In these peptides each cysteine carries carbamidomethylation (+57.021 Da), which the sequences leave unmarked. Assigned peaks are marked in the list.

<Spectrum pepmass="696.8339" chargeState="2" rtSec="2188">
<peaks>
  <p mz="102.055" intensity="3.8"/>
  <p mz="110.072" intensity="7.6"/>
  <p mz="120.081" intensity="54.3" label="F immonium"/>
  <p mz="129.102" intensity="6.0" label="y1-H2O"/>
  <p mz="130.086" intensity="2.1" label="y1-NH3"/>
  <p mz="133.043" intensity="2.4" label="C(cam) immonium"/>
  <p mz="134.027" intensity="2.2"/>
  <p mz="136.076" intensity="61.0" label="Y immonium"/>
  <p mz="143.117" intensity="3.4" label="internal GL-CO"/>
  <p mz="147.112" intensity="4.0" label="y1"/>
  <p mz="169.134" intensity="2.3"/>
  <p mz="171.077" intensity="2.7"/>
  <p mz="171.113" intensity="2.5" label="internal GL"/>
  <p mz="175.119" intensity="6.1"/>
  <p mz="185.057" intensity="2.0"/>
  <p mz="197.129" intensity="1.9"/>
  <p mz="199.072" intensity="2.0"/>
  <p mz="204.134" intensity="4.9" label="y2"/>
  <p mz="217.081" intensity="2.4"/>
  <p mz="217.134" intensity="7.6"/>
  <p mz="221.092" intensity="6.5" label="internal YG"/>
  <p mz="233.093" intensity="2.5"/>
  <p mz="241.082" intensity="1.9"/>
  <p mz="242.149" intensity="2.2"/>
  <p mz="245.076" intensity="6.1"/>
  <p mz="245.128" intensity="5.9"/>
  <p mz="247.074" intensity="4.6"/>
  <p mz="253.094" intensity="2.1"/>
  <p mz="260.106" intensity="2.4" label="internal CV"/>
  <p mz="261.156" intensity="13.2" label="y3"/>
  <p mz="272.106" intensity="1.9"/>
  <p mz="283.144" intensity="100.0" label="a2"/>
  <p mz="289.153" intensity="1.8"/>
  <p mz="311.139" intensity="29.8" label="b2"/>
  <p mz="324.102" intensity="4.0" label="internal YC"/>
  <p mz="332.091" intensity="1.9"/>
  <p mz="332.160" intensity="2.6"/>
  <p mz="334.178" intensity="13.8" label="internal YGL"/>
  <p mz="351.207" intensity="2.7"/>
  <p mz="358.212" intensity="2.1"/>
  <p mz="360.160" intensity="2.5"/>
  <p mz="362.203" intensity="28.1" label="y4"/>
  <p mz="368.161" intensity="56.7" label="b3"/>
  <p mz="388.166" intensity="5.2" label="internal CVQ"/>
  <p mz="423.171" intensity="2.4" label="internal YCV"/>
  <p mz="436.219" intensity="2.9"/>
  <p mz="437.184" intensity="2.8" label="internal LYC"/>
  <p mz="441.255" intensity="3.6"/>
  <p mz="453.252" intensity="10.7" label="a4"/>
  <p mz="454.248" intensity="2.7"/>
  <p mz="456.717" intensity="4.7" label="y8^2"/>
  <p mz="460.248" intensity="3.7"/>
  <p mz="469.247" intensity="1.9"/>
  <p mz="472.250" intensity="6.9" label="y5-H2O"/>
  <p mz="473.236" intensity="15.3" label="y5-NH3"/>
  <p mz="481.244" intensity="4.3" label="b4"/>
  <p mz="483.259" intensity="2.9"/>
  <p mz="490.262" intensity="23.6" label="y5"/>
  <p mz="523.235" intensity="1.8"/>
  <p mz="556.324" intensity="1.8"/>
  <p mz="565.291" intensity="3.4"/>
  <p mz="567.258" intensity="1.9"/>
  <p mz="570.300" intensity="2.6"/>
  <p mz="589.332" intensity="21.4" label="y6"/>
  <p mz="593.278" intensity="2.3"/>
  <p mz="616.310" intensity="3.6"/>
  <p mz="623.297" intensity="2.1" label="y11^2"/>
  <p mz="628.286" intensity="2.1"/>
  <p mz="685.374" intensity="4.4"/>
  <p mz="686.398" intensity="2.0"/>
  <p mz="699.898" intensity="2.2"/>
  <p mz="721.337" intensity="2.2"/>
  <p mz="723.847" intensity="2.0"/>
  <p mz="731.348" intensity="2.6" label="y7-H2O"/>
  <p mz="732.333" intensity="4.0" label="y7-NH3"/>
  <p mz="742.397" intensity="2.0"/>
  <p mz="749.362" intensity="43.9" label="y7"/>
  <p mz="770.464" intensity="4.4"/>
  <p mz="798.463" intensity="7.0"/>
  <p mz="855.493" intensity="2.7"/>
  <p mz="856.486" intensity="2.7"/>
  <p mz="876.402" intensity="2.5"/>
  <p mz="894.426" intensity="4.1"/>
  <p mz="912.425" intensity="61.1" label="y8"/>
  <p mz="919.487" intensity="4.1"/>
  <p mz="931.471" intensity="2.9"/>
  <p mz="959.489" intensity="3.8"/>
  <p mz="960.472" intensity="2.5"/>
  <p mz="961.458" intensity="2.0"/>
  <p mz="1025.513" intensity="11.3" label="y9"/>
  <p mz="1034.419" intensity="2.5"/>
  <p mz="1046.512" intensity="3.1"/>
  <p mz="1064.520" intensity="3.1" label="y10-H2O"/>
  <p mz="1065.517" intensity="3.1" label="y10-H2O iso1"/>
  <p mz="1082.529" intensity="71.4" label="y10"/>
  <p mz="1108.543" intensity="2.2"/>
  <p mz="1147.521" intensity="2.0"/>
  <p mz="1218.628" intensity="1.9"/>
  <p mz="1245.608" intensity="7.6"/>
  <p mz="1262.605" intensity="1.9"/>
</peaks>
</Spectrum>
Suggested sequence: FYGLYCVQTGGK (99%)
Calculated monoisotopic mass: 1391.6544 Da | Error: -0.8 ppm | Bond coverage: 11 of 11 | Residues whose order the peaks leave open: none

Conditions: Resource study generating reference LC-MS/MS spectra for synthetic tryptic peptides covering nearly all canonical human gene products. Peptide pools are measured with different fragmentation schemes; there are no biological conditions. Sample details: run type: standard. Peptides were fragmented with HCD. Material: synthetic peptides.